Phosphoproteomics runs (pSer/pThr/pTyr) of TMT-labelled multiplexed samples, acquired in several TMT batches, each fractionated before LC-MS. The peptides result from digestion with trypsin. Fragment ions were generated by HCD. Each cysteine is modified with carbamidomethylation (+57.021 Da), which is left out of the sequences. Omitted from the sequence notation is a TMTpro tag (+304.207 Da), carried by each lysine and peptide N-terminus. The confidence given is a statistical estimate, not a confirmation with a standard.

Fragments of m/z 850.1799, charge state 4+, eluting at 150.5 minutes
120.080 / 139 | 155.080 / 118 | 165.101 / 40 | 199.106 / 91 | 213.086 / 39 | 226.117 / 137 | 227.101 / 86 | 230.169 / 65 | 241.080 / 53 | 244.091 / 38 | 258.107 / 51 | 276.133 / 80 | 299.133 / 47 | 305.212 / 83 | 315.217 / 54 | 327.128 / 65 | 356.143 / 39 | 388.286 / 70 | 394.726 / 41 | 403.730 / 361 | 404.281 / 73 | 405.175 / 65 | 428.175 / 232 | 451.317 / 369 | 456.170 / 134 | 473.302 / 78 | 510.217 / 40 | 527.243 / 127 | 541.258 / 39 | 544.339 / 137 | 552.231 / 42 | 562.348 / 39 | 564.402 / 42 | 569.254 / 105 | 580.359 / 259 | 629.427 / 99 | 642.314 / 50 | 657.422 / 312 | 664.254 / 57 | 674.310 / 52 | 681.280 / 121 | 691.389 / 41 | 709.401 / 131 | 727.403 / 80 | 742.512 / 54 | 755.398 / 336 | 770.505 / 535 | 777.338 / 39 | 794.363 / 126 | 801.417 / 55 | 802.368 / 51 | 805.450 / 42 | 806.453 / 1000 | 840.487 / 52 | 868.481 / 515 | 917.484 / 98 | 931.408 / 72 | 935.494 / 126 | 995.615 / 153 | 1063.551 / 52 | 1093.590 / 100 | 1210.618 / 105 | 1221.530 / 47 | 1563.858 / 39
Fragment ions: 120.080 = Imm-F | 155.080 = int. PG | 199.106 = int. EP-CO | 213.086 = int. PD | 226.117 = int. PGA | 227.101 = int. EP | 244.091 = int. NE | 258.107 = int. QE | 276.133 = int. FQ | 299.133 = int. PSN | 305.212 = cleaved tag | 327.128 = int. PDN | 356.143 = int. EPE | 394.726 = y4-H2O^2 | 403.730 = y4^2 | 404.281 = b1 | 405.175 = int. FQE | 428.175 = int. PSNE | 451.317 = y1 | 456.170 = int. PDNE | 473.302 = b2-H3PO4 | 527.243 = int. PSNEV | 544.339 = b3-H3PO4 | 562.348 = y2-H2O | 569.254 = int. PDNEL | 580.359 = y2 | 642.314 = b3 | 657.422 = b4-H3PO4 | 674.310 = int. PSNEVF | 691.389 = y3-H2O | 709.401 = y3 | 727.403 = a4 | 755.398 = b4 | 770.505 = b5-H3PO4 | 806.453 = y4 | 840.487 = a5 | 868.481 = b5 | 917.484 = y5-H2O | 935.494 = y5 | 995.615 = b8-H3PO4 | 1063.551 = y6 | 1093.590 = b8 | 1210.618 = y7 | 1563.858 = b13-H3PO4
Candidate: VS(+79.97)AILPGAPDNELPSNEVFQEPEEK (prob. 98%)
Modifications: phosphorylation on S2; Monoisotopic mass: 3396.6987 Da; Intensity explained: 85%; Cleavages seen: 12 of 24; Order not fixed by the main ion series: S2-A3, P6-A8, P9-V18